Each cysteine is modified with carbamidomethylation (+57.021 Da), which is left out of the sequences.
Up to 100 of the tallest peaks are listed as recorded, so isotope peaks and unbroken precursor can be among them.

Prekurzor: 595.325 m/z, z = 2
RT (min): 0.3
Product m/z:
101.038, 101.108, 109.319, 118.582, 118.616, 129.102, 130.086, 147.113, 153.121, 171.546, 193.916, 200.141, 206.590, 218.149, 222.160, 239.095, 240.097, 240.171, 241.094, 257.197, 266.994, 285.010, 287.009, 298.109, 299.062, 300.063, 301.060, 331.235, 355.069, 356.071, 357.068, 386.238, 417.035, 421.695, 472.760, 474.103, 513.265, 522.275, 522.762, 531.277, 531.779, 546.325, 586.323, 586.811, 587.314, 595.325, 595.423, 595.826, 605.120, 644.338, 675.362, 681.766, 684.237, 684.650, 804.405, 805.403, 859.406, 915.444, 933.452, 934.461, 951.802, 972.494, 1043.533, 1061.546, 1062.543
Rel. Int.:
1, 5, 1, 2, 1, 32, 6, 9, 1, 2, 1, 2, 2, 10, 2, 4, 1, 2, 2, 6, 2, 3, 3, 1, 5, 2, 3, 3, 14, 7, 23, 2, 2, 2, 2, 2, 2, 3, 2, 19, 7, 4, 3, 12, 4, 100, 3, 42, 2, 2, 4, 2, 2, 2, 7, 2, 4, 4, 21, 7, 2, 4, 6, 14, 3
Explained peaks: 101.108 (a_1), 129.102 (y_1-H2O), 130.086 (y_1-NH3), 147.113 (y_1), 218.149 (y_2), 240.171 (b_2-NH3), 257.197 (b_2), 331.235 (y_3), 386.238 (b_3), 421.695 (b_7-NH3²⁺), 513.265 (b_9-H2O²⁺), 522.275 (b_9²⁺), 522.762 (y_9-NH3²⁺), 531.277 (y_9²⁺), 531.779 (y_9²⁺ 13C), 546.325 (y_5), 586.323 (p-H2O²⁺), 586.811 (p-NH3²⁺), 587.314 (p-NH3²⁺ 13C), 595.325 (p²⁺), 595.826 (p²⁺ 13C), 675.362 (y_6), 804.405 (y_7), 805.403 (y_7 13C), 859.406 (b_7), 915.444 (y_8-H2O), 933.452 (y_8), 934.461 (y_8 13C), 972.494 (b_8), 1043.533 (b_9), 1061.546 (y_9), 1062.543 (y_9 13C)
Matches:
* KKEEESQLAK: 99%
Elemental formula: C50H88N14O19
Intensity explained: 77%
Bonds covered: 8 of 9
Precursor neutral mass: 1188.635 Da
Residues whose order the peaks leave open: S6-Q7

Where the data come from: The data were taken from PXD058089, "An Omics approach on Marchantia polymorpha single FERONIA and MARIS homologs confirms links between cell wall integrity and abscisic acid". Species: Marchantia polymorpha. Conditions of this sample: run type: fraction series; material: thallus with rhizoids; pooled conditions: Tak-1, Tak-2, Mpfer-1, Mpmri-1; extract: strong cation exchange fractionation; fraction: SCX fraction 8. Proteins were cut into peptides with trypsin. Instrument: Q Exactive Plus; fragmentation: HCD.